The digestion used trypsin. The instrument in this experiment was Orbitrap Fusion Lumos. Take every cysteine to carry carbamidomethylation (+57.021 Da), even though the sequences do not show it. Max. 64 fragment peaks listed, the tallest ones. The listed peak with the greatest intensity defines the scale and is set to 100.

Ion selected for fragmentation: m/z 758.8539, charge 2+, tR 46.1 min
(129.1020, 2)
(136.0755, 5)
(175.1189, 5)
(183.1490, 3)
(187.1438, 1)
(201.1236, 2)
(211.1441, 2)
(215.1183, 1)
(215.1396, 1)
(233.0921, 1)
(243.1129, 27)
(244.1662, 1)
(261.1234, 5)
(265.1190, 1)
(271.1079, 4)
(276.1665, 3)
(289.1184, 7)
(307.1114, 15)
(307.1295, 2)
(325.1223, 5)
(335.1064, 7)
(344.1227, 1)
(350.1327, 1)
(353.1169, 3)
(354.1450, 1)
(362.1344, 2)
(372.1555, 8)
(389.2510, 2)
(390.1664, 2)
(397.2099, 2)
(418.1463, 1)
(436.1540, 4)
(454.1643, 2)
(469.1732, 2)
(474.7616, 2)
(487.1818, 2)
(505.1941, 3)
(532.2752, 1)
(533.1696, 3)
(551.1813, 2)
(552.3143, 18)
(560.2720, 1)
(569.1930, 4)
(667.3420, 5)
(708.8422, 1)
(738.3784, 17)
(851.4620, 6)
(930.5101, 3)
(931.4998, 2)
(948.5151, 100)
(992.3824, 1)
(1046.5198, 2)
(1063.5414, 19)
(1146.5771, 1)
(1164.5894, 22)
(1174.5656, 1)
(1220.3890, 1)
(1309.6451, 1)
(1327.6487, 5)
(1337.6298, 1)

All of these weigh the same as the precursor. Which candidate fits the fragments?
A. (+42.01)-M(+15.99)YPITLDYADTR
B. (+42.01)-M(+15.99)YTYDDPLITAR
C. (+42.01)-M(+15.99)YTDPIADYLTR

C, sequence (+42.01)-M(+15.99)YTDPIADYLTR.

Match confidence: 99%
Annotated peaks:
175.12 y1
276.17 y2
389.25 y3
552.31 y4
667.34 y5
738.38 y6
851.46 y7
948.52 y8
474.76 y8++
1063.54 y9
532.28 y9++
1164.59 y10
1327.65 y11
353.12 b2
454.16 b3
569.19 b4
930.51 y8-H2O
1046.52 y9-NH3
1146.58 y10-H2O
1309.65 y11-H2O
289.12 b2-CH4SO
335.11 b2-H2O
390.17 b3-CH4SO
436.15 b3-H2O
505.19 b4-CH4SO
551.18 b4-H2O
325.12 a2
183.15 int(PI-CO)
187.14 int(LT-CO)
211.14 int(PI)
215.14 int(LT)
265.12 int(YT)
350.13 int(ADY)
397.21 int(DPIA)
560.27 int(PIADY)
136.08 imm. Y